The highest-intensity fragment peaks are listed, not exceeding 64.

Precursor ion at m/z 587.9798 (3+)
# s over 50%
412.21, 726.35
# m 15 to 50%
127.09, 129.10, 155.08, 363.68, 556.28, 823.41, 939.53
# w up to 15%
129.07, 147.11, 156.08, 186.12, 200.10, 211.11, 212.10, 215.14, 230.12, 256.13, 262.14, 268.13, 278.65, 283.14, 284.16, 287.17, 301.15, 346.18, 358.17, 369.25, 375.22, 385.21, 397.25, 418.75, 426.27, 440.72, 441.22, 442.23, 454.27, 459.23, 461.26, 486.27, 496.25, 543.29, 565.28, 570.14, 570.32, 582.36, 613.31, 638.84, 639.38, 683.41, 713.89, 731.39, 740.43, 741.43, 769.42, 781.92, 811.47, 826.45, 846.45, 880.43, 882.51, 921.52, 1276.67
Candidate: AGATGKP(+15.99)GLLGPP(+15.99)GPP(+15.99)GGGR
Estimated probability: 70%
Alternative assignments: -
Precursor neutral mass: 1760.918 Da
Peak assignments:
mz,ion
346.18,y(4)
459.23,y(5)
230.12,y(5)²⁺
556.28,y(6)
278.65,y(6)²⁺
613.31,y(7)
726.35,y(8)
363.68,y(8)²⁺
823.41,y(9)
412.21,y(9)²⁺
880.43,y(10)
440.72,y(10)²⁺
1276.67,y(14)
638.84,y(14)²⁺
731.39,y(16)²⁺
781.92,y(17)²⁺
129.07,b(2)
200.10,b(3)
301.15,b(4)
358.17,b(5)
486.27,b(6)
769.42,b(9)
385.21,b(9)²⁺
882.51,b(10)
939.53,b(11)
283.14,b(4)-H2O
921.52,b(11)-H2O
461.26,b(11)-H2O²⁺
741.43,a(9)
127.09,internal-GP-CO
155.08,internal-GP
186.12,internal-GK
211.11,internal-PP(+15.99)
268.13,internal-GPP(+15.99)
284.16,internal-P(+15.99)GL
287.17,internal-TGK
397.25,internal-P(+15.99)GLL
454.27,internal-P(+15.99)GLLG

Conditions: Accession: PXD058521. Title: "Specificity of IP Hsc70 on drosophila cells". Biological source: Drosophila melanogaster. Experimental condition: material: cells. The enzyme used for digestion was trypsin. Recorded with HCD fragmentation (instrument: Q Exactive HF).